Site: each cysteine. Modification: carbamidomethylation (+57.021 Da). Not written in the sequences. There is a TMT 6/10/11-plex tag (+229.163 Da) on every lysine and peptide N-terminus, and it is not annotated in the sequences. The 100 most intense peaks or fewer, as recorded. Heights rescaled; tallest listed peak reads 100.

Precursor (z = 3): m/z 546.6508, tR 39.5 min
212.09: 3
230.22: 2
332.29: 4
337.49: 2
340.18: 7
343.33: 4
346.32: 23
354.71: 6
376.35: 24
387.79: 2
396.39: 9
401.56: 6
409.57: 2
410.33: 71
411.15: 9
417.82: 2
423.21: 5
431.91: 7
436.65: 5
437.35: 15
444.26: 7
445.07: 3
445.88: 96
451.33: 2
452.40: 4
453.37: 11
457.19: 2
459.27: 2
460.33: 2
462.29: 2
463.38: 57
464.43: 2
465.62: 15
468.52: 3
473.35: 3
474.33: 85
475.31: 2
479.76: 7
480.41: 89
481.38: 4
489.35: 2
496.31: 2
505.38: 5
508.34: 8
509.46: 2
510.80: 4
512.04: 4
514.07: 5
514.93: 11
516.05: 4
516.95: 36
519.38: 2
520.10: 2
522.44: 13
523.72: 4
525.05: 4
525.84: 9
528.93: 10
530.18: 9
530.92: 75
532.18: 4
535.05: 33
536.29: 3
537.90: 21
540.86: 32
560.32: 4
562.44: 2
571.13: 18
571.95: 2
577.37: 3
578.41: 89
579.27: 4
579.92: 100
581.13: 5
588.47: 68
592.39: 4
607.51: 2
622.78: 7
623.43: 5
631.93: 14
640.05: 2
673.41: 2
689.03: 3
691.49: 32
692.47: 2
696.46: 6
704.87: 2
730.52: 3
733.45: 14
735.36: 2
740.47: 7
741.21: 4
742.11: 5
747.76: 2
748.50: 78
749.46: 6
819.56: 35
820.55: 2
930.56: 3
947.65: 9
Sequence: LHPNQAGLDSK
Estimated confidence: almost certain
Other possibilities: none
Mods: only the fixed ones; Precursor error: +0.2 ppm; Bonds covered: 7 of 10; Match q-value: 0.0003; Protein match: Protein THEMIS (THEMIS, Q8N1K5); Location: 596-606; Protein's organism: Homo sapiens; Measured neutral mass: 1636.931 Da; Residues the ladder does not order: N4-A6, G7-L8
Peak annotations: 376.35 y(1), 463.38 y(2), 578.41 y(3), 748.50 y(5), 579.92 y(9)^2, 343.33 b(1), 480.41 b(2), 577.37 b(3), 445.88 b(6)^2, 530.92 b(8)^2, 588.47 b(9)^2, 631.93 b(10)^2, 571.13 y(9)-H2O^2, 452.40 a(2), 346.32 b(4)^2 or y(4)^2, 410.33 y(6)^2 or b(5)^2, 474.33 y(7)^2 or b(7)^2, 691.49 y(4) or b(4), 819.56 y(6) or b(5), 947.65 y(7) or b(7), 540.86 prec-H2O^3, 464.43 y(2) M+1, 481.38 b(2) M+1, 579.27 y(3) M+1, 749.46 y(5) M+1

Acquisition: The biological source of the sample is Homo sapiens. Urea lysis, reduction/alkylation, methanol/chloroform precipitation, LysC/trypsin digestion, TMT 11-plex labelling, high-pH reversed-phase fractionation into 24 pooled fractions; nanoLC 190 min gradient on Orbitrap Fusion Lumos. Recorded for this sample: run type: fraction series; strain: Jurkat; material: cells; health: T-cell acute lymphoblastic leukemia cell line; time: 4 hours; tmt channels: vehicle (DMSO) x3, ALV1 1 µM, ALV2 1 µM; fraction: 13. The proteins were cleaved with trypsin. The mass spectrometer used was Orbitrap Fusion Lumos, with CID as the fragmentation method. Expect fragment mass errors of up to 0.5 m/z.